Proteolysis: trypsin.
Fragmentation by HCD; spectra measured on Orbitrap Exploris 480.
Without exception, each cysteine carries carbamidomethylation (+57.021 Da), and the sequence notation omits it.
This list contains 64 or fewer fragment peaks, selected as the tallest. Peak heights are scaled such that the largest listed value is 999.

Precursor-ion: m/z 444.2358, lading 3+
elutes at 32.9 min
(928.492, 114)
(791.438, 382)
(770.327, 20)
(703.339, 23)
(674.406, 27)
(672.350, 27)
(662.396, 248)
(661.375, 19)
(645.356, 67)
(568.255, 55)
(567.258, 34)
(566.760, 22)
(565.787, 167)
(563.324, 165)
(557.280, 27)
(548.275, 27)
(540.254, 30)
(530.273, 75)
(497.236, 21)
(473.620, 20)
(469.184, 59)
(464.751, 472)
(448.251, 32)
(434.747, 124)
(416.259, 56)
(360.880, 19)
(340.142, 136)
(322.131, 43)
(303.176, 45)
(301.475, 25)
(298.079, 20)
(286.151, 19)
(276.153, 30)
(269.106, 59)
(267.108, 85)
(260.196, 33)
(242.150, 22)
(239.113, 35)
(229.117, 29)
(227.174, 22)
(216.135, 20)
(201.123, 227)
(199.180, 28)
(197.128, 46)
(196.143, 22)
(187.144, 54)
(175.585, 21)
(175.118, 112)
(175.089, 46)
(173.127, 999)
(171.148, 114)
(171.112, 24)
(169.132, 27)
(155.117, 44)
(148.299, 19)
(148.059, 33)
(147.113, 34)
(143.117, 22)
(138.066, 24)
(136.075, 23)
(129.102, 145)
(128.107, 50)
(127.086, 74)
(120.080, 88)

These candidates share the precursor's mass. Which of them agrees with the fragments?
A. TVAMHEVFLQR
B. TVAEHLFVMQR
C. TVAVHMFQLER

The answer is A.

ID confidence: almost certain
Peaks accounted for: {"120.080": "F immonium", "143.117": "internal VA-CO", "171.112": "internal VA", "173.127": "a2", "175.118": "y1", "201.123": "b2", "229.117": "internal EV", "239.113": "internal HE-CO", "242.150": "internal LQ", "267.108": "internal HE", "269.106": "internal MH", "286.151": "y2-NH3", "303.176": "y2", "340.142": "internal AMH", "416.259": "y3", "464.751": "y7 2+", "469.184": "internal AMHE", "530.273": "y8 2+", "540.254": "b5", "557.280": "y9-NH3 2+", "563.324": "y4", "565.787": "y9 2+", "662.396": "y5", "791.438": "y6", "928.492": "y7"}